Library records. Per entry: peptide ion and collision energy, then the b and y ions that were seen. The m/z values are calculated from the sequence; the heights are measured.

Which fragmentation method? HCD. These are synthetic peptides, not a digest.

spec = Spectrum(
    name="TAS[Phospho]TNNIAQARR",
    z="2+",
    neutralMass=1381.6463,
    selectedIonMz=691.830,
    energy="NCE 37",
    MZ=np.array([173.092, 175.119, 331.220, 357.722, 402.257, 414.744, 471.765, 522.289, 530.316, 601.353, 714.437, 828.480, 942.523, 1043.570]),
    int=np.array([190, 999, 50, 70, 120, 270, 170, 420, 120, 390, 80, 90, 80, 70]),
    label=["b2", "y1", "y2", "y6++", "y3", "y7++", "y8++", "y9++", "y4", "y5", "y6", "y7", "y8", "y9"]
)

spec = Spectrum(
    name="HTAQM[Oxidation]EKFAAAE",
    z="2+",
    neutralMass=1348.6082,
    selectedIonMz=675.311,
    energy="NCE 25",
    MZ=np.array([148.060, 219.098, 239.114, 290.135, 310.151, 361.172, 421.695, 438.210, 495.229, 508.240, 520.740, 530.748, 566.266, 585.245, 601.785, 606.782, 636.335, 714.288, 765.378, 842.383, 912.413, 989.451, 1040.472, 1060.488, 1111.509, 1131.525, 1212.557]),
    int=np.array([120, 160, 579, 80, 60, 90, 30, 110, 140, 100, 10, 410, 759, 90, 999, 50, 40, 180, 40, 90, 30, 40, 40, 70, 200, 30, 80]),
    label=["y1", "y2", "b2", "y3", "b3", "y4", "b7++", "b4", "b8++", "y5", "y9++", "b9++", "b10++", "b5", "b11++", "y11++", "y6", "b6", "y7", "b7", "y8", "b8", "y9", "b9", "y10", "b10", "y11"]
)

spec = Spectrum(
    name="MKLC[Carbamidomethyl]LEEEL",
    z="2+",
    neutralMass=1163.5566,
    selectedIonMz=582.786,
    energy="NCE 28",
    MZ=np.array([132.102, 260.143, 261.145, 373.227, 388.196, 390.187, 452.717, 517.238, 519.230, 533.257, 632.314, 646.341, 775.384, 792.344, 904.427, 905.428, 1033.469]),
    int=np.array([909, 220, 160, 150, 60, 70, 130, 140, 50, 210, 70, 280, 440, 50, 829, 270, 999]),
    label=["y1", "b2", "y2", "b3", "b6++", "y3", "b7++", "b8++", "y4", "b4", "y5", "b5", "b6", "y6", "b7", "y7", "b8"]
)

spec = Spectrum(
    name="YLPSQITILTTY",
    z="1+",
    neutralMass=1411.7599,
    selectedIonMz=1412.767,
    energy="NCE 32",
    MZ=np.array([182.081, 277.155, 283.129, 374.207, 384.177, 461.239, 589.298, 702.382, 803.430, 916.514, 1029.598]),
    int=np.array([53, 563, 128, 74, 53, 234, 978, 776, 999, 510, 117]),
    label=["y1", "b2", "y2", "b3", "y3", "b4", "b5", "b6", "b7", "b8", "b9"]
)

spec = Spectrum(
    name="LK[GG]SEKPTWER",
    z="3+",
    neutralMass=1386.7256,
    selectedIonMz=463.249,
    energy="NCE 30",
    MZ=np.array([175.119, 304.162, 344.674, 356.229, 399.229, 408.722, 443.261, 490.241, 516.759, 572.304, 591.289, 637.828, 688.341, 700.399, 816.436, 945.479, 1032.511]),
    int=np.array([170, 60, 390, 100, 20, 140, 40, 280, 649, 70, 300, 559, 999, 40, 100, 50, 80]),
    label=["y1", "y2", "y5++", "b2", "b6++", "y6++", "b3", "y3", "y8++", "b4", "y4", "y9++", "y5", "b5", "y6", "y7", "y8"]
)